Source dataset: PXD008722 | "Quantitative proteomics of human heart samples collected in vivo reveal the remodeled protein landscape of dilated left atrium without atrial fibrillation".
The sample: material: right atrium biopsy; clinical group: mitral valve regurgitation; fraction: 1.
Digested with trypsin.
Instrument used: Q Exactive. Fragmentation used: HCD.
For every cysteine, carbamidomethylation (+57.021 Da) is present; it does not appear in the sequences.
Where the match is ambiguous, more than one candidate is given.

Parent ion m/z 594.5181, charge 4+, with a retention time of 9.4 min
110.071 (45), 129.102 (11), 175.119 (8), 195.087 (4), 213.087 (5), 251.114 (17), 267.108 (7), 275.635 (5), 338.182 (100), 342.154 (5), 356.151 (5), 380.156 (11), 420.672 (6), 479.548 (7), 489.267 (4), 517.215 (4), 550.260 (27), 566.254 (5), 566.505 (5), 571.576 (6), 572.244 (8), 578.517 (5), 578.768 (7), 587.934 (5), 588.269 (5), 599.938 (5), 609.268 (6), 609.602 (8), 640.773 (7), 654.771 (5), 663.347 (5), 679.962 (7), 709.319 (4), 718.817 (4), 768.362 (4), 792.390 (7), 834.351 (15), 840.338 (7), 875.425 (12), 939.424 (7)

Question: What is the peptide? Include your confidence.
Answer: [Acetyl]-AHEHGHEHGHHKM[Oxidation]ELPDYR
ID confidence: 99%

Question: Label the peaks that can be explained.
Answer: {"y2": 338.182, "imm. H": 110.071, "y4": 550.260, "b2": 251.114, "y7-64": 875.425, "b3": 380.156, "b15(3+) iso1": 609.602, "y1": 175.119, "parent-64(4+) iso1": 578.768, "b12(3+)": 479.548, "b7": 840.338, "y7": 939.424, "b17(3+)": 679.962, "y6": 792.390, "internal-HE": 267.108, "b15(3+)": 609.268, "b14(3+)": 571.576, "b7(2+)": 420.672, "y18(4+) iso1": 566.505, "y5": 663.347, "parent-64(4+)": 578.517, "y4(2+)": 275.635, "b6(2+)": 356.151, "b11(2+)": 654.771, "internal-PD": 213.087, "y18(4+)": 566.254, "b12(2+)": 718.817, "y12(2+)": 768.362, "b4": 517.215, "internal-HG": 195.087}